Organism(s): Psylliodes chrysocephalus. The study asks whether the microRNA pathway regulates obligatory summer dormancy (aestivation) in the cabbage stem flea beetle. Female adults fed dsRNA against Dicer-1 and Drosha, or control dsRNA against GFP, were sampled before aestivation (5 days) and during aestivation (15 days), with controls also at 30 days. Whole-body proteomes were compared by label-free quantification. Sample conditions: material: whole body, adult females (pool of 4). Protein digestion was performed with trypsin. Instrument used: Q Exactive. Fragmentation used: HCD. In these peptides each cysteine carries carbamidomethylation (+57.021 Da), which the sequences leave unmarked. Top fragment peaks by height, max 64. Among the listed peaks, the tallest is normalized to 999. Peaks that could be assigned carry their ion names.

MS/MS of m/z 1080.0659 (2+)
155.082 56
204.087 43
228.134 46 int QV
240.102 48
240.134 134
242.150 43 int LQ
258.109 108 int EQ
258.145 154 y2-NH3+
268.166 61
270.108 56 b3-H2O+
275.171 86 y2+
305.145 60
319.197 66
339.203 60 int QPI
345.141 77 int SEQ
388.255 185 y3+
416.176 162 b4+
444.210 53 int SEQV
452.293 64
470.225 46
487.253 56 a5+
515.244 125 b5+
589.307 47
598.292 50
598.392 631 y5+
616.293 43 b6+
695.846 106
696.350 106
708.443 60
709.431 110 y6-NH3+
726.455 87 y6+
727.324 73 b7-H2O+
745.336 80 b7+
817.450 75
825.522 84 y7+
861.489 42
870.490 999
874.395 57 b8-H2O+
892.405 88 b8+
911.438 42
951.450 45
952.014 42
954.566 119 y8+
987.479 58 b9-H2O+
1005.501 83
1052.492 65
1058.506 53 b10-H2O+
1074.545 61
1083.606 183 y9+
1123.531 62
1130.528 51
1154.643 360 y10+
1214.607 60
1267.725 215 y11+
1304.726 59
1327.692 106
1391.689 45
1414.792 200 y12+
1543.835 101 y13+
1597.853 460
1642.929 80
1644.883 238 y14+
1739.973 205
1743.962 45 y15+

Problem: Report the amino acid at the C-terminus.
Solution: Lysine (K)

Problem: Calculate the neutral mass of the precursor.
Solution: That works out to 2158.117 Da: (m/z − 1.00728) × 2.

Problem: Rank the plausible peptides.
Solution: ASEQVTEFLAEEVQPILQK
Confidence: 99%
Looks chimeric with: GSIYPPLQSIVNCSVIIATK (2+, m/z 1080.59): 319.197: y3+; 1304.726: y12+; 1642.929: y15+; 1739.973: y16+